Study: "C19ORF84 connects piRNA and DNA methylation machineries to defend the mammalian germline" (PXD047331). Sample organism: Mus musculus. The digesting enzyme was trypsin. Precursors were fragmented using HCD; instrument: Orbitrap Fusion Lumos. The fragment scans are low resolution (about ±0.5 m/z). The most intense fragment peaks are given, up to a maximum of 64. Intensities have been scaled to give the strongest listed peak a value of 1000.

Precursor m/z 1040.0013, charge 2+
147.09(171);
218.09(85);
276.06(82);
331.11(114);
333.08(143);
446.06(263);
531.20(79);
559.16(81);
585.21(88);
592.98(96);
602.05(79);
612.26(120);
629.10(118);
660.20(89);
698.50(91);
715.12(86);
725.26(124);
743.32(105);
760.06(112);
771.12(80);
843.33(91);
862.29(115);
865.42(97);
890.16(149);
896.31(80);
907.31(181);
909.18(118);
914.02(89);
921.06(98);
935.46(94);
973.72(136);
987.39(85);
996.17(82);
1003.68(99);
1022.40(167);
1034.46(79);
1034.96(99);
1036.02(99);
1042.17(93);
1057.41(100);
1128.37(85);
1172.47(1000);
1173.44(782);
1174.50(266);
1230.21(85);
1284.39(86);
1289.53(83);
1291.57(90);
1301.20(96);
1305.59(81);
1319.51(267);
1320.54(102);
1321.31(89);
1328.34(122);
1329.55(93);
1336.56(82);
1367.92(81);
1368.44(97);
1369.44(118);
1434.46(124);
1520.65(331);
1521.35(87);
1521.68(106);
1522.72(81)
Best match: LGC[Carbamidomethyl]DISNFPDLDLQC[Carbamidomethyl]IAK - 0.90
Modified residues: carbamidomethylation on C3 and carbamidomethylation on C15; Elemental formula: C89H143N23O30S2; Calculated mass: 2077.9813 Da; Explained intensity: 45%; Bond coverage: 6 of 17; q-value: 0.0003; From protein: Peroxisomal ATPase PEX1 (Pex1, Q5BL07); Residues: 758-775; Observed mass: 2077.988 Da; Order taken from the database: L1-D4, S6-N7, P9-I16
Fragment assignments:
m/z 147.09: y1
m/z 218.09: y2
m/z 331.11: y3 or b3
m/z 446.06: b4
m/z 531.20: a5
m/z 559.16: b5
m/z 602.05: y5-NH3
m/z 660.20: y11^2
m/z 743.32: b7-NH3
m/z 907.31: b8
m/z 987.39: b9-NH3
m/z 1057.41: y9-H2O
m/z 1172.47: y10
m/z 1173.44: y10 iso1
m/z 1319.51: y11
m/z 1320.54: y11 iso1
m/z 1520.65: y13